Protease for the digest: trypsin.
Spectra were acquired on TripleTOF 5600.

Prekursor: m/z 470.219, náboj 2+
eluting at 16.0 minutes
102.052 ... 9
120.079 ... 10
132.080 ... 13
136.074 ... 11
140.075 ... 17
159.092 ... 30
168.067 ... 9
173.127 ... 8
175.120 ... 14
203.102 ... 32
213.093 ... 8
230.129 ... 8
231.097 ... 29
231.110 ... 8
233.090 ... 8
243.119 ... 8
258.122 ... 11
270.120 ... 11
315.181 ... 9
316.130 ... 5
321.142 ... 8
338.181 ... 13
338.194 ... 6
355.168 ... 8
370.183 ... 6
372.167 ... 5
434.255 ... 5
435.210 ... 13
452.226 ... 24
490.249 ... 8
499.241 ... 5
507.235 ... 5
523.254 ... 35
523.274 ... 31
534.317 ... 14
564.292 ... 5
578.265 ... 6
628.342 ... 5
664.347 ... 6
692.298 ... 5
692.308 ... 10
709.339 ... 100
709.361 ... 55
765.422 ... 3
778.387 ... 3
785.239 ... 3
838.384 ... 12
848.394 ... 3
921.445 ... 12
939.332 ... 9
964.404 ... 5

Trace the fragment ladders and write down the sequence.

The 2+ precursor at m/z 470.219 corresponds to a neutral mass of 938.423 Da.

With water plus a proton (19.018) as the starting point, the y ladder from the C-terminus reads:
y1 175.120: +156.102 = R
y2 338.181: +163.061 = Y
y3 452.226: +114.045 = N
y4 523.254: +71.028 = A
y5 709.339: +186.085 = W
y6 838.384: +129.045 = E
Whole peptide (MH+) minus the last y ion: 101.05 = T

The matched sequence, TEWANYR, has a theoretical mass of 938.425 Da.

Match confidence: 0.99
Assigned peaks:
ion	m/z
Y immonium	136.074
W immonium	159.092
y(1)	175.120
a(2)	203.102
internal-WA-CO	230.129
b(2)	231.097
internal-WA	258.122
internal-EW	316.130
y(2)	338.181
y(5)(2+)	355.168
internal-WAN	372.167
y(3)	452.226
y(4)	523.254
y(5)-NH3	692.308
y(5)	709.339
y(6)	838.384